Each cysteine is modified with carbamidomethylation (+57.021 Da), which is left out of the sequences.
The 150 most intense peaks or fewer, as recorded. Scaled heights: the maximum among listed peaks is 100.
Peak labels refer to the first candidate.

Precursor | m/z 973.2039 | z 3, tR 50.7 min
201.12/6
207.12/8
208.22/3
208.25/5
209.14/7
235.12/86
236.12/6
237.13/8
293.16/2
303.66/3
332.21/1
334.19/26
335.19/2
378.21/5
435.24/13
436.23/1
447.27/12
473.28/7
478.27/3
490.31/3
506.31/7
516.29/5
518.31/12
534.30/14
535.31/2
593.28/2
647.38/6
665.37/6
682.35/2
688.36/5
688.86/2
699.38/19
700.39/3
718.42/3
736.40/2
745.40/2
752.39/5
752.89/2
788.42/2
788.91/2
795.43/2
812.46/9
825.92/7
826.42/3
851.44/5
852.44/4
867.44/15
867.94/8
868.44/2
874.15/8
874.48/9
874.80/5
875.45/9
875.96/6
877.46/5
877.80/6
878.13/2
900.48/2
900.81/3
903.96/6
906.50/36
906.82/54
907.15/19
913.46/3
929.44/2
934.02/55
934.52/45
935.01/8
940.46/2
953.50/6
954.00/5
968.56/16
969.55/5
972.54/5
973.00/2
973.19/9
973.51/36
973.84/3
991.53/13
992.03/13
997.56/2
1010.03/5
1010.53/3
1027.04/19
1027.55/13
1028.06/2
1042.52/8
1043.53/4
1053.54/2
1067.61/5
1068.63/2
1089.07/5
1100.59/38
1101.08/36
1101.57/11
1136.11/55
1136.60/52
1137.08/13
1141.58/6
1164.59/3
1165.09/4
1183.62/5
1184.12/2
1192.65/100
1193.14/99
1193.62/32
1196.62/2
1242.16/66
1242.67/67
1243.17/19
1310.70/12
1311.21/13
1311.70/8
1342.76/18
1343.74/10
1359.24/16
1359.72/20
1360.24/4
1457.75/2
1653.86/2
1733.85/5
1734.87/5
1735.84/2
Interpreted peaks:
* 201.12 = b2+
* 207.12 = int. PH-CO
* 209.14 = int. HV-CO
* 235.12 = int. PH
* 236.12 = int. PH isotope
* 237.13 = int. HV
* 293.16 = y5-NH3++
* 334.19 = int. PHV
* 335.19 = int. PHV isotope
* 435.24 = b4+
* 447.27 = int. IPHV
* 473.28 = y4+
* 506.31 = a5+
* 516.29 = b5-H2O+
* 518.31 = int. PHVIA
* 534.30 = b5+
* 535.31 = b5+ isotope
* 647.38 = b6+
* 665.37 = int. PHVIAF
* 682.35 = y6-NH3+
* 699.38 = y6+
* 718.42 = b7+
* 788.42 = b15++
* 788.91 = b15++ isotope
* 795.43 = y7-NH3+
* 812.46 = y7+
* 934.02 = y17++
* 934.52 = y17++ isotope
* 968.56 = y9+
* 973.19 = prec+++
* 991.53 = y18++
* 992.03 = y18++ isotope
* 1027.04 = y19++
* 1027.55 = y19++ isotope
* 1028.06 = y19++ 2nd isotope
* 1067.61 = y10+
* 1100.59 = y20++
* 1101.08 = y20++ isotope
* 1136.11 = y21++
* 1136.60 = y21++ isotope
* 1183.62 = y22-H2O++
* 1184.12 = y22-H2O++ isotope
* 1192.65 = y22++
* 1242.16 = y23++
* 1242.67 = y23++ isotope
* 1243.17 = y23++ 2nd isotope
* 1310.70 = y24++
* 1311.21 = y24++ isotope
* 1342.76 = y12+
* 1343.74 = b13-H2O+
* 1359.24 = y25++
* 1457.75 = y13+
Possible peptides:
1. SIPHVIAFADGRPVDQFVGVLPEGQLR (fairly confident)
Molecular formula: C133H209N37O37
Explained intensity: 63%
Bond coverage: 16 of 26
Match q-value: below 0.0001
Measured neutral mass: 2916.590 Da

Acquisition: Origin (species): Burkholderia sp. H5.7(2011). Recorded for this sample: strain: SRS-46; genome: SAMN08567954; material: cells; treatment: uranyl nitrate; dose: 1000 µM uranium; time: 1 day; medium: 4 M medium with 0.04% yeast extract. Protease: trypsin. Instrument of acquisition: Q Exactive.